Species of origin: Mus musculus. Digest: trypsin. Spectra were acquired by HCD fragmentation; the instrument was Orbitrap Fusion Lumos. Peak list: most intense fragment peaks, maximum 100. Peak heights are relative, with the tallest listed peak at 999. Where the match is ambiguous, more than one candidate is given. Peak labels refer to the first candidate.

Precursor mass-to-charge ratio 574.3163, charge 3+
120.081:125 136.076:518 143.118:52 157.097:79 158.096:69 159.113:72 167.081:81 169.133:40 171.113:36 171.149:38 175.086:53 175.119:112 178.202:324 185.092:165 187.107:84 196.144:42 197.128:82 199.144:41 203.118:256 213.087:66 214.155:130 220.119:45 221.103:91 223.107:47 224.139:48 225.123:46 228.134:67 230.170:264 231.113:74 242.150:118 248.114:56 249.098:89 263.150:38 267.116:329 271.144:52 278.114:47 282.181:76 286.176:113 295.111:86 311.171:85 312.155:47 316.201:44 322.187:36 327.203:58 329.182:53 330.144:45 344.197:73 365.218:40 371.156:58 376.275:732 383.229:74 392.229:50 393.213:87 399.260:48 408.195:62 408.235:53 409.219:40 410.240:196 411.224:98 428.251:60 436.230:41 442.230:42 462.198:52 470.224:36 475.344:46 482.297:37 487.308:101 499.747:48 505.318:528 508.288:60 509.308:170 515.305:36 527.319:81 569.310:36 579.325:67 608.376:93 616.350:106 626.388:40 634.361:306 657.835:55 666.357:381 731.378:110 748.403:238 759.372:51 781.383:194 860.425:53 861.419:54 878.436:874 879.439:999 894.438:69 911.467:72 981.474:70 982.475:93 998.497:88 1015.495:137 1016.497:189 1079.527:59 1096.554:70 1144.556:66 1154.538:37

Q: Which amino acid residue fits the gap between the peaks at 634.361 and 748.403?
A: Gap 114.042: asparagine (N), residue mass 114.043.

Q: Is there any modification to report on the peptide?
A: Yes, this peptide carries a TMT 6/10/11-plex tag on K13.

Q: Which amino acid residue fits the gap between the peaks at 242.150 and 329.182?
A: The two peaks differ by 87.032; this matches serine (S), residue mass 87.032.

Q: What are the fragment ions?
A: 136.076 imm(Y), 214.155 a2+, 224.139 b2-H2O+, 225.123 b2-NH3+, 230.170 whole tag, 242.150 b2+, 286.176 int(SVV), 311.171 b3-H2O+, 312.155 b3-NH3+, 329.182 b3+, 376.275 y1+, 383.229 int(VVPS), 399.260 int(LSVV), 410.240 b4-H2O+, 411.224 b4-NH3+, 428.251 b4+, 462.198 int(PSYN), 487.308 y2-H2O+, 505.318 y2+, 509.308 b5-H2O+, 527.319 b5+, 608.376 b6-H2O+, 616.350 y3-H2O+, 626.388 b6+, 634.361 y3+, 731.378 y4-NH3+, 748.403 y4+, 894.438 y5-NH3+, 911.467 y5+, 981.474 y6-NH3+, 998.497 y6+

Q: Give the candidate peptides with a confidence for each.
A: {"QLSVVVPSYNEEK[+229.1629]": "99%"}

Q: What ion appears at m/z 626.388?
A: Peak at m/z 626.388, assigned b6+: the first 6 residues (QLSVVV), charge 1+.